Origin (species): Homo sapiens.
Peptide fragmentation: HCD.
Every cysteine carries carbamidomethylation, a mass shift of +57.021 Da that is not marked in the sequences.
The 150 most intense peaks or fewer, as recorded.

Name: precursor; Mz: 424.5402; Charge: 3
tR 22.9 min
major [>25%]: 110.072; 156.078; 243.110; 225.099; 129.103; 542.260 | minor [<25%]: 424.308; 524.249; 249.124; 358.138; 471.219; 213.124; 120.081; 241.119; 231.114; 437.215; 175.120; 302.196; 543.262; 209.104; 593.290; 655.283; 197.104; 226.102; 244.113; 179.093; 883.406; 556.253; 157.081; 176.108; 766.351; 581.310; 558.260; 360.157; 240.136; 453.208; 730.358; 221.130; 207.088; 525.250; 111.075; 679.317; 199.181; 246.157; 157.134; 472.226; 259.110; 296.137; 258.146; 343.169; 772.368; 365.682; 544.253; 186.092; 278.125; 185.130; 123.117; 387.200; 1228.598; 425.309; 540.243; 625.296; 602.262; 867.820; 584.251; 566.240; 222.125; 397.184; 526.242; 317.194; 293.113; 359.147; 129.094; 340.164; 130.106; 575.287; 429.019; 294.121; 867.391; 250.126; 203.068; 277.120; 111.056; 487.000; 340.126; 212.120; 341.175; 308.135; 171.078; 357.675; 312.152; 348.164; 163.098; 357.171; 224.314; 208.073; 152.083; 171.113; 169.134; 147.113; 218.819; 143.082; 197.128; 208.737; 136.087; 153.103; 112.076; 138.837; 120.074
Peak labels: imm(H) (110.072), imm(H) 13C (111.075), imm(F) (120.081), y1 (156.078), y1 13C (157.081), int AL-CO (157.134), int AL (185.130), int DS (203.068), int HA (209.104), int FT-CO (221.130), y2-H2O (225.099), y2-H2O 13C (226.102), int FT-H2O (231.114), b2-H2O (240.136), b2-NH3 (241.119), y2 (243.110), y2 13C (244.113), int FT (249.124), int FT 13C (250.126), b2 (258.146), int EF-H2O (259.110), int EF (277.120), int SHA-H2O (278.125), int SHA (296.137), y3-H2O (340.126), y6++ (340.164), b6-NH3++ (357.171), y3 (358.138), b6++ (365.682), b3-H2O (387.200), int TSHA (397.184), int HALD (437.215), y4-H2O (453.208), y4 (471.219), y4 13C (472.226), y5-H2O (524.249), y5-H2O 13C (525.250), y5 (542.260), y5 13C (543.262), b5-H2O (575.287), b5 (593.290), y6 (679.317), b6 (730.358), y7 (766.351), y8 (867.391)
Call: KEFTSHALDSH, secure, 99%
Cleavages seen: 9 of 10 | Taxon: Homo sapiens | Order not shown by the fragments: K1-E2